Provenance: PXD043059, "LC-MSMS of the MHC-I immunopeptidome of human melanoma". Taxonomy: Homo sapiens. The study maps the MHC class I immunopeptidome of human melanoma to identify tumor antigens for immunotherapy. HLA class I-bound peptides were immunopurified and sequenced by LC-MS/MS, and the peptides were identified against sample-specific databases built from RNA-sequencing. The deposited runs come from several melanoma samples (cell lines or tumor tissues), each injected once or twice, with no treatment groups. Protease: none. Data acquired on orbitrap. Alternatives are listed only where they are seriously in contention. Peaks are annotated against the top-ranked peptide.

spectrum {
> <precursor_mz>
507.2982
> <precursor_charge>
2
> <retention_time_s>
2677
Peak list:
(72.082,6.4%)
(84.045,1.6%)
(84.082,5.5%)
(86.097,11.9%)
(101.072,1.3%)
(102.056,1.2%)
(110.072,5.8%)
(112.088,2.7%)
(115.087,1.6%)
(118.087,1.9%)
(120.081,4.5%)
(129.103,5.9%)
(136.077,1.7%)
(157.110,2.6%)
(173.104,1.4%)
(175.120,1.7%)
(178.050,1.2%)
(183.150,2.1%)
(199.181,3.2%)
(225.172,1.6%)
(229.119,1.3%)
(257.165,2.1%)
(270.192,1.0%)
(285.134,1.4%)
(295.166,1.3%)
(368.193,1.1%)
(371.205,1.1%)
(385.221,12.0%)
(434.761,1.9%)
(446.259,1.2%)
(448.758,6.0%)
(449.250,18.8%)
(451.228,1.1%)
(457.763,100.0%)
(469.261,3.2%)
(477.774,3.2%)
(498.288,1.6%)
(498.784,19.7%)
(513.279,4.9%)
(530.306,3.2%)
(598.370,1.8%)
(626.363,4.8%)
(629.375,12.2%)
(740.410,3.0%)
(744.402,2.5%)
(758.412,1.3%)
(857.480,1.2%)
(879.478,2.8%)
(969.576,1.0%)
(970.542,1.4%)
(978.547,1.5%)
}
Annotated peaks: 72.082 [imm V]; 86.097 [imm L/I]; 112.088 [imm R-NH3]; 118.087 [y1]; 257.165 [y2-NH3]; 270.192 [b2]; 368.193 [b3-NH3]; 371.205 [y3-NH3]; 385.221 [b3]; 448.758 [b8²⁺]; 498.288 [precursor-H2O²⁺]; 498.784 [precursor-NH3²⁺]; 513.279 [b5]; 598.370 [a6]; 626.363 [b6]; 629.375 [y6]; 740.410 [b7]; 744.402 [y7]; 857.480 [y8]; 879.478 [b8-NH3]
Leading candidate: RLDGALNRV - 0.50 or RLDGAINRV - 0.50
Precursor neutral mass: 1012.582 Da